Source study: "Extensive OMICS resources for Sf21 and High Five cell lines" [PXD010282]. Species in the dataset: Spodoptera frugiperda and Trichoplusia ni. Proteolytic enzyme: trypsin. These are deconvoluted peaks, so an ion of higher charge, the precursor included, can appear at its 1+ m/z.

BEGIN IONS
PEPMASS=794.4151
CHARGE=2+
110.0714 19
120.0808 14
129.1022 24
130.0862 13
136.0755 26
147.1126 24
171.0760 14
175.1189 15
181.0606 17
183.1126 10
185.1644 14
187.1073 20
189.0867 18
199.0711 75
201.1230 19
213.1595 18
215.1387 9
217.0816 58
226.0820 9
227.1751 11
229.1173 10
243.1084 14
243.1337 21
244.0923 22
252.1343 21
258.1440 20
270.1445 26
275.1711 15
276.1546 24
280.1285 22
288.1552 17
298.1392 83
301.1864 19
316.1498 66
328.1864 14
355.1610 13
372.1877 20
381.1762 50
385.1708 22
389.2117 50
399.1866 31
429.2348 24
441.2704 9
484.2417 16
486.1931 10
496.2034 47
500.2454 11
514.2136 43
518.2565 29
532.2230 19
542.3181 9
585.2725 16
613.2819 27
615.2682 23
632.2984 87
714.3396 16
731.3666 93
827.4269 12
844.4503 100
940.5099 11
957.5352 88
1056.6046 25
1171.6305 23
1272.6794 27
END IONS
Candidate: ESVTDVIIVNENQK
Conf.: 99%
Modifications: none; Calculated monoisotopic mass: 1586.8152 Da; Mass error: +0.3 ppm; Matched intensity: 76%; Neutral mass: 1586.816 Da
Marked peaks: y1 (147.1126), y2 (275.1711), y3 (389.2117), y4 (518.2565), y5 (632.2984), y6 (731.3666), y7 (844.4503), y8 (957.5352), y9 (1056.6046), y10 (1171.6305), y11 (1272.6794), b2 (217.0816), b3 (316.1498), b5 (532.2230), y1-18 (129.1022), y1-17 (130.0862), y2-17 (258.1440), y3-17 (372.1877), y4-18 (500.2454), y5-17 (615.2682), y6-17 (714.3396), y7-17 (827.4269), y8-17 (940.5099), b2-18 (199.0711), b3-18 (298.1392), b4-18 (399.1866), b5-18 (514.2136), b6-18 (613.2819), a2 (189.0867), a3 (288.1552), internal-VT-18 (183.1126), internal-VI-28 (185.1644), internal-SV (187.1073), internal-VT (201.1230), internal-VI (213.1595), internal-NE-18 (226.0820), internal-II (227.1751), internal-NQ (243.1084), internal-NE (244.0923), internal-DVI (328.1864), internal-TDVI (429.2348), internal-DVII (441.2704), internal-NENQ (486.1931)